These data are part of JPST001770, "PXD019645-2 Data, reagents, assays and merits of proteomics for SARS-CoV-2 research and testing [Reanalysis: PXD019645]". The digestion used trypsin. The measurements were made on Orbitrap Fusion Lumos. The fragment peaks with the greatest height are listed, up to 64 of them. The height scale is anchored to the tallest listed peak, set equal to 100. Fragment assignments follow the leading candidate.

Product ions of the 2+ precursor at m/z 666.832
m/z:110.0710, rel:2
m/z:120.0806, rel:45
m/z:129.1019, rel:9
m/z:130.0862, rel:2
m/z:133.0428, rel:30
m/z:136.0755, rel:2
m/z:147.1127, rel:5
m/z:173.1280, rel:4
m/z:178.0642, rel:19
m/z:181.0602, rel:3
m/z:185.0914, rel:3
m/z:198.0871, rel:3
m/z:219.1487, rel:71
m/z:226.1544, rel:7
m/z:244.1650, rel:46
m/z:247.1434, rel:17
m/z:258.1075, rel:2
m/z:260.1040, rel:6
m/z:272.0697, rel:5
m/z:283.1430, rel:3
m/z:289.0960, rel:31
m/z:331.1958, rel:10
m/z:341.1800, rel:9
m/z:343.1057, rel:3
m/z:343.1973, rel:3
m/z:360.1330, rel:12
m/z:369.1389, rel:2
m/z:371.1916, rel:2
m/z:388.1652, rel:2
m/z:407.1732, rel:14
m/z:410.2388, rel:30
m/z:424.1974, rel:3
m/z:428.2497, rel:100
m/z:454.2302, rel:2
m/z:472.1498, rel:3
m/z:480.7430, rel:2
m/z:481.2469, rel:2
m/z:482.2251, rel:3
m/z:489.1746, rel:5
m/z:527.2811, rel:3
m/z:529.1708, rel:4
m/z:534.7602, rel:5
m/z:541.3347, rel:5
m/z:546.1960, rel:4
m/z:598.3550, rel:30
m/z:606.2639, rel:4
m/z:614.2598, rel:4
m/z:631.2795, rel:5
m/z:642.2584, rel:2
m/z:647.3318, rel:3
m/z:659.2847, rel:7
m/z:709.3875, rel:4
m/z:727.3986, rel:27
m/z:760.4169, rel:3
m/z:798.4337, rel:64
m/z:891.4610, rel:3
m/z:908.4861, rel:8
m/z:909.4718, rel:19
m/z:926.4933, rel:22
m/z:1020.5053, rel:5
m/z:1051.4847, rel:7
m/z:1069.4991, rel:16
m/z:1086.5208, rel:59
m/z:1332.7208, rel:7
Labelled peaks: {"147.1127": "y1", "244.1650": "y2", "331.1958": "y3", "428.2497": "y4", "541.3347": "y5", "598.3550": "y6", "727.3986": "y7", "798.4337": "y8", "926.4933": "y9", "1086.5208": "y10", "247.1434": "b2", "407.1732": "b3", "606.2639": "b5", "129.1019": "y1-H2O", "130.0862": "y1-NH3", "226.1544": "y2-H2O", "410.2388": "y4-H2O", "709.3875": "y7-H2O", "908.4861": "y9-H2O", "909.4718": "y9-NH3", "1069.4991": "y10-NH3", "534.7602": "y10-H2O++", "219.1487": "a2", "185.0914": "int. PS", "258.1075": "int. AEG", "260.1040": "int. VC[Carbamidomethyl]", "289.0960": "int. C[Carbamidomethyl]Q", "360.1330": "int. C[Carbamidomethyl]QA", "371.1916": "int. AEGI", "388.1652": "int. VC[Carbamidomethyl]Q", "489.1746": "int. C[Carbamidomethyl]QAE", "120.0806": "Imm-F", "133.0428": "Imm-C(cam)"}
Plausible peptides: {"FVC[Carbamidomethyl]QAEGIPSPK": "99%"}
Molecular formula: C59H93N15O18S
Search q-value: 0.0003
Observed mass: 1331.649 Da